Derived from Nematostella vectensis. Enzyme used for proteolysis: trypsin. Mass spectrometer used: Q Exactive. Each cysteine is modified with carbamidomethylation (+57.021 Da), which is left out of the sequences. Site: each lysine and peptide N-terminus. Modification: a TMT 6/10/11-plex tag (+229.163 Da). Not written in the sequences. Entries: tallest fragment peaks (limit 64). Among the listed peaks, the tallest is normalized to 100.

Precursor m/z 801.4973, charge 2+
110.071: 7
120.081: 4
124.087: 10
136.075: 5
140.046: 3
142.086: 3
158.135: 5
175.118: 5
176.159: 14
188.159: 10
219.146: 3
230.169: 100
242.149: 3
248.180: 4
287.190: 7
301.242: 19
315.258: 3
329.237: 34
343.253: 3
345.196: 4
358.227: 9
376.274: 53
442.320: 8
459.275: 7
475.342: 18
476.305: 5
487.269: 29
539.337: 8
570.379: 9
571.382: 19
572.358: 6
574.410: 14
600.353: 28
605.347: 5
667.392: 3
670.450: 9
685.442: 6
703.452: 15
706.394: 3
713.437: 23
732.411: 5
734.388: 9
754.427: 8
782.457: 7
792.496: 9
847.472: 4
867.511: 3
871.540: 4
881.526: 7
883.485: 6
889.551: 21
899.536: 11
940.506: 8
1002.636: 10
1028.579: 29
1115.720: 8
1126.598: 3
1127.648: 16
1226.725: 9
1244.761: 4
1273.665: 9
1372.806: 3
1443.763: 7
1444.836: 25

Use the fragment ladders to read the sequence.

Precursor neutral mass is 1600.980 Da (m/z 801.4973, charge state 2+).

y series read C-terminus first; origin at water plus a proton (19.018):
y1 376.274: +357.256 = K(+229.16)
y2 475.342: +99.068 = V
y3 574.410: +99.068 = V
y4 703.452: +129.042 = E
y 889.551: +186.099 = a gap, perhaps W, or S + V
y 1002.636: +113.085 = L/I
y 1115.720: +113.084 = L/I
y 1244.761: +129.041 = E
Last y -> MH+ (whole peptide): 357.23 = a gap, perhaps Q, or A + G, after taking off the terminal +229.16

Take a proton (1.007) as the start and read the b series from the N-terminus:
b1 287.190: +286.183 = G with the terminal +229.16
b2 358.227: +71.037 = A
b3 487.269: +129.042 = E
b4 600.353: +113.084 = L/I
b5 713.437: +113.084 = L/I
b 899.536: +186.099 = a gap, perhaps W, or S + V
b 1028.579: +129.043 = E
b 1127.648: +99.069 = V
b 1226.725: +99.077 = V
From: last b ion; to: whole peptide (MH+ - H2O); difference: 357.25 = K(+229.16)

Together the steps give GAELL<186.099>EVVK, with each open stretch written as its mass. I and L are not distinguished.

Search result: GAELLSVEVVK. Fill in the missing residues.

The gap of 186.099 is SV, calculated 186.100.
Peptide mass: 1600.981 Da (calculated).

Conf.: firm, 99%
Annotated peaks:
mz,ion
230.169,cleaved tag
287.190,b1
358.227,b2
376.274,y1
459.275,a3
475.342,y2
487.269,b3
572.358,a4
574.410,y3
600.353,b4
685.442,y4-H2O
703.452,y4
713.437,b5
782.457,b6-H2O
792.496,p-H2O^2+
871.540,y6-H2O
881.526,b7-H2O
889.551,y6
899.536,b7
1002.636,y7
1028.579,b8
1115.720,y8
1127.648,b9
1226.725,b10
1244.761,y9